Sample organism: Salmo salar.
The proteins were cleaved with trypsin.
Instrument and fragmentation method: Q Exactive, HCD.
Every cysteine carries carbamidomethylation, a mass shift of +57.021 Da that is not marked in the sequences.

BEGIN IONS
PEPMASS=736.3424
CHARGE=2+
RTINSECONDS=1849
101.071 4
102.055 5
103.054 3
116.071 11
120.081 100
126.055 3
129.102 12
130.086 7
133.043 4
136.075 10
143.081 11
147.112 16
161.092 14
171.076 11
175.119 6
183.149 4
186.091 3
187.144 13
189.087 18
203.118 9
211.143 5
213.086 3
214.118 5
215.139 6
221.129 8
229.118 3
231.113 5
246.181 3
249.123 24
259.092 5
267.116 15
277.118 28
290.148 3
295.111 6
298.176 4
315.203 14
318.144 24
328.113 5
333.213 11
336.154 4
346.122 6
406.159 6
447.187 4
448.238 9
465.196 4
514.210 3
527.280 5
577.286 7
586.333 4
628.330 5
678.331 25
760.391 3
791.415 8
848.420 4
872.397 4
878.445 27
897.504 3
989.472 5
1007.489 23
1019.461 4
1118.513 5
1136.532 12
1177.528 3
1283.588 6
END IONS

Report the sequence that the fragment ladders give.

With m/z 736.3424 and charge 2+, the precursor has a neutral mass of 1470.670 Da.

y-ion ladder, read starting at the C-terminus, from H2O plus a proton (19.018):
y1 147.112: +128.094 = K
y2 246.181: +99.069 = V
y3 333.213: +87.032 = S
y4 448.238: +115.025 = D
y5 577.286: +129.048 = E
y6 678.331: +101.045 = T
y7 791.415: +113.084 = L/I
y8 878.445: +87.030 = S
y9 1007.489: +129.044 = E
y10 1136.532: +129.043 = E
y11 1283.588: +147.056 = F
Difference between MH+ and the last y ion: 188.09 = maybe S + T; order not shown

We read the b series from the N-terminus, starting from a proton (1.007):
b2 189.087: +188.080 = maybe G + M, or S + T; order not shown
b3 336.154: +147.067 = F
b4 465.196: +129.042 = E

These steps get as far as <gap 188.080>FEESLTEDSVK, leaving the gaps open. Read L as L or I.

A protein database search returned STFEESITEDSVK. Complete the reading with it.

- ST: calculated 188.080, observed 188.080
Its calculated mass is 1470.673 Da, and the precursor gives 1470.670.

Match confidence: 99%
Marked peaks:
102.06 imm(E)
120.08 imm(F)
129.10 y1-H2O
130.09 y1-NH3
147.11 y1
161.09 a2
171.08 b2-H2O
187.14 internal IT-CO
189.09 b2
215.14 internal IT
221.13 internal TF-CO
231.11 internal TF-H2O
246.18 y2
249.12 internal TF
259.09 internal EE
277.12 internal FE
315.20 y3-H2O
318.14 b3-H2O
328.11 internal EES-H2O
333.21 y3
336.15 b3
346.12 internal EES
406.16 internal FEE
447.19 b4-H2O
448.24 y4
465.20 b4
577.29 y5
678.33 y6
791.42 y7
878.45 y8
989.47 y9-H2O
1007.49 y9
1118.51 y10-H2O
1136.53 y10
1283.59 y11